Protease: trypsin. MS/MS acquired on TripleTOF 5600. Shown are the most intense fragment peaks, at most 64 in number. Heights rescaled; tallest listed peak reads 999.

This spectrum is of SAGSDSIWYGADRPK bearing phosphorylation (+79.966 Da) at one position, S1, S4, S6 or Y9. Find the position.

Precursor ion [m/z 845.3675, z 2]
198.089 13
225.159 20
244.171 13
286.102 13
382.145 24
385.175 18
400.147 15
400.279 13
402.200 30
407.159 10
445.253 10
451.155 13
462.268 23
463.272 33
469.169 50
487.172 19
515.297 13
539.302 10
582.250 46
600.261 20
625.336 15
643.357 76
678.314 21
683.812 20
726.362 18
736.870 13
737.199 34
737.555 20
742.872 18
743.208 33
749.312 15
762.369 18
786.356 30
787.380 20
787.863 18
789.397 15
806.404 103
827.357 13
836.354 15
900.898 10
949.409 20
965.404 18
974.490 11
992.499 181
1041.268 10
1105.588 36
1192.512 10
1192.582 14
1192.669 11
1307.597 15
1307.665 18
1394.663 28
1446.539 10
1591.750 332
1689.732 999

The peptide is S(+79.97)AGSDSIWYGADRPK, with the modification on S1. On the basis of y13^2 at 726.362 and y12 at 1394.663, the site that fits is S1, not S4. ion(s): y13^2 at 726.362, y11 at 1307.665 and y12 at 1394.663 | fits: S1 | does not fit: S6. Putting the modification on S1 matches y8 at 992.499, y9 at 1105.588 and y12 at 1394.663; putting it on Y9 does not.

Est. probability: 0.98
Identified fragments: 198.09 -> b3-H3PO4, 244.17 -> y2, 400.15 -> b5-H3PO4, 407.16 -> int(YGAD), 515.30 -> y4, 600.26 -> b7-H3PO4, 625.34 -> y6-H2O, 643.36 -> y6, 726.36 -> y13^2, 786.36 -> b8-H3PO4, 789.40 -> y7-NH3, 836.35 -> precursor-H2O^2, 949.41 -> b9-H3PO4, 974.49 -> y8-H2O, 992.50 -> y8, 1105.59 -> y9, 1192.51 -> b12-H3PO4, 1307.67 -> y11, 1394.66 -> y12, 1689.73 -> precursor